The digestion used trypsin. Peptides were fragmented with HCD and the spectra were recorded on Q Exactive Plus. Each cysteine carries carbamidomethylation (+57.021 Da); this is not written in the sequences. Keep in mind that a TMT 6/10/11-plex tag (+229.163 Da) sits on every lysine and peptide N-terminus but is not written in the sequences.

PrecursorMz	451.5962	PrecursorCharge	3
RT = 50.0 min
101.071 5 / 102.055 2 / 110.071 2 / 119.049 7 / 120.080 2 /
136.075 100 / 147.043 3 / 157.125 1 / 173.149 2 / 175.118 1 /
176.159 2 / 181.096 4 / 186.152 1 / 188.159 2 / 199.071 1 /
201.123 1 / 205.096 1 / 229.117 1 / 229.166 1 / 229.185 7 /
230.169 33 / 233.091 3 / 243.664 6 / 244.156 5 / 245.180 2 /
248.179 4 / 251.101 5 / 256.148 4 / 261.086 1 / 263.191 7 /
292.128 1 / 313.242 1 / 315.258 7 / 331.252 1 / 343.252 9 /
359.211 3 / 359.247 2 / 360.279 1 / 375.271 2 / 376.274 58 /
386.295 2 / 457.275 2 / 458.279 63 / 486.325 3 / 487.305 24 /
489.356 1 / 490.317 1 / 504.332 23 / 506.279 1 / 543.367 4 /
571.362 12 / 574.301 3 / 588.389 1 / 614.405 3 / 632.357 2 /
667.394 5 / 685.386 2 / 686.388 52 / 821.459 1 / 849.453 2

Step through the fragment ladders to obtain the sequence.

The precursor ion (m/z 451.5962, charge 3+) has a neutral mass of 1351.767 Da.

The y series is read from the C-terminus and starts from water plus a proton (19.018):
y1 376.274: +357.256 = K(+229.16)
y2 504.332: +128.058 = Q
y3 667.394: +163.062 = Y
Last y ion to MH+: 685.38 = residues left unassigned

Here is the b series, read from the N-terminus and starting from a proton (1.007):
b1 343.252: +342.245 = L/I with the terminal +229.16
b2 458.279: +115.027 = D
b3 571.362: +113.083 = L/I
b4 686.388: +115.026 = D
b5 849.453: +163.065 = Y
Gap between the last b ion and the whole peptide (MH+, less water): 485.31 = a gap that fits K(+229.16) + Q (order open)

The peptide in the match is IDIDYQK, at 1351.775 Da by calculation. Note that the steps do not separate L from I.

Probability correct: 99%
Explained peaks: y1 +K 376.27, y2 +Q 504.33, y3 +Y 667.39, b1 +I 343.25, b2 +D 458.28, b3 +I 571.36, b4 +D 686.39, b5 +Y 849.45, y1-NH3 359.25, y2-H2O 486.33, y2-NH3 487.31, y2-NH3++ 244.16, a1 315.26, a3 543.37, a5 821.46, int DI-CO 201.12, int DI 229.12, int YQ 292.13, immonium Q 101.07, immonium Y 136.08, whole tag 230.17